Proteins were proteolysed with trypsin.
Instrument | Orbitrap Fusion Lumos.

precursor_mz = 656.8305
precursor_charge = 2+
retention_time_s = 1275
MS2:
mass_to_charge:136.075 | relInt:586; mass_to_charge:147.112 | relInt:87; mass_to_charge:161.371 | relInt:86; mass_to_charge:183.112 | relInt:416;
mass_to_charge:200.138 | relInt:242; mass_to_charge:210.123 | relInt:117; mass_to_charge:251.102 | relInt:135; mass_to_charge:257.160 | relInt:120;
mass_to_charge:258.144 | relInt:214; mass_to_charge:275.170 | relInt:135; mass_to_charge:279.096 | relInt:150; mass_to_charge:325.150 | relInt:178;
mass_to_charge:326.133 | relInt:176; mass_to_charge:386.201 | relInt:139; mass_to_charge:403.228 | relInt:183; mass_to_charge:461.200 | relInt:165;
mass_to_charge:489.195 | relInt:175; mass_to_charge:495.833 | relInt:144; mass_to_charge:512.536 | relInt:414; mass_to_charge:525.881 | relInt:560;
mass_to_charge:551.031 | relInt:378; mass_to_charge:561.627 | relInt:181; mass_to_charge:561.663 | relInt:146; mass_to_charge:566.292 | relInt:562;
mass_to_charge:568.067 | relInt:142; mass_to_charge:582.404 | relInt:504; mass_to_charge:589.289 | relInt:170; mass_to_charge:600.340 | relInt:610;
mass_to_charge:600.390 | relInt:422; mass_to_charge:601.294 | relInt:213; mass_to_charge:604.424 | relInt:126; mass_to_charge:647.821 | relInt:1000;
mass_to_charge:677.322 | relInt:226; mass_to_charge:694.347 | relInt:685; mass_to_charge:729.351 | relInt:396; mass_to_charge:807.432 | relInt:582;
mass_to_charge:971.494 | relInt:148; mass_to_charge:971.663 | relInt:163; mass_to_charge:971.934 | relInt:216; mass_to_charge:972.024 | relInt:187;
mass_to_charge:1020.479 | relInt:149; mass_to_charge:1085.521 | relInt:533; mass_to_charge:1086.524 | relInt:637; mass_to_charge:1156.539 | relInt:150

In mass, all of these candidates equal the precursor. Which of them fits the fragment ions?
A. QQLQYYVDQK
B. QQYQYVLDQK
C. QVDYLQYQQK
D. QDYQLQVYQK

Candidate C, QVDYLQYQQK.

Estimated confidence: 99%
Peak labels: 136.075 is immonium Y; 147.112 is y1; 200.138 is a2; 210.123 is b2-H2O; 251.102 is int DY-CO; 257.160 is y2-H2O; 258.144 is y2-NH3; 275.170 is y2; 279.096 is int DY; 325.150 is b3-H2O; 326.133 is b3-NH3; 386.201 is y3-NH3; 403.228 is y3; 489.195 is b4-NH3; 566.292 is y4; 601.294 is b5-H2O; 647.821 is p-H2O++; 677.322 is y5-NH3; 694.347 is y5; 729.351 is b6-H2O; 807.432 is y6; 1020.479 is b8-H2O; 1085.521 is y8; 1086.524 is y8 M+1